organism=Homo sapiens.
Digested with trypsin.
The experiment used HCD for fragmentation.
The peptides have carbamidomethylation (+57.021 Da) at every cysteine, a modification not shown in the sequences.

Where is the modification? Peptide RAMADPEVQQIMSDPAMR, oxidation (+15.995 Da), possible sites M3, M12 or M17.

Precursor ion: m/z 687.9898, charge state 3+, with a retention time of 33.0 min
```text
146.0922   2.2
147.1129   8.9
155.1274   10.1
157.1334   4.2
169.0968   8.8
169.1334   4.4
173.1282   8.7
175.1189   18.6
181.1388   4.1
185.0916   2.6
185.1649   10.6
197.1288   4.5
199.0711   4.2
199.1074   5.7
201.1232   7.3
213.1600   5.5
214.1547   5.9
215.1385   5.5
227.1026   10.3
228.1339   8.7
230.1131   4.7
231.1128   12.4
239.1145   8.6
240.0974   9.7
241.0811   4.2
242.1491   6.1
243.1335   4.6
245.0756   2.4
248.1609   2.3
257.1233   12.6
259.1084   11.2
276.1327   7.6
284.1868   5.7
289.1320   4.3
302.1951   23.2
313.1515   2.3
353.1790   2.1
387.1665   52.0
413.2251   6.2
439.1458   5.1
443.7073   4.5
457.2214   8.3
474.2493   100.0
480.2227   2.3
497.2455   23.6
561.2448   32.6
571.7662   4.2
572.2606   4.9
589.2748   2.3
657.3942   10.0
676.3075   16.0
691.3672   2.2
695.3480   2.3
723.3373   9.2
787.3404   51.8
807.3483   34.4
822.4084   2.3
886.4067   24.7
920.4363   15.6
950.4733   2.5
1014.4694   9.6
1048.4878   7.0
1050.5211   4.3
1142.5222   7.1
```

Take b5 at 561.2448, b7 at 787.3404 and y7 at 807.3483: this evidence fits M3 and not M12. M3, not M17, is consistent with y4 at 474.2493, b7 at 787.3404 and y7 at 807.3483. The site turns out to be M3: RAM(ox)ADPEVQQIMSDPAMR.

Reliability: 99%
Peak assignments:
y1 175.12
y4 474.25
y5 589.27
y6 676.31
y7 807.35
y8 920.44
y9 1048.49
b5 561.24
b7 787.34
b8 886.41
b8^2 443.71
b9 1014.47
b10 1142.52
b10^2 571.77
y2-17 289.13
y4-17 457.22
b5-64 497.25
b7-64 723.34
b8-64 822.41
b9-64 950.47
internal PA 169.10
internal PE-28 199.11
internal QI-28 214.15
internal PE 227.10
internal VQ 228.13
internal QI 242.15
internal QQ 257.12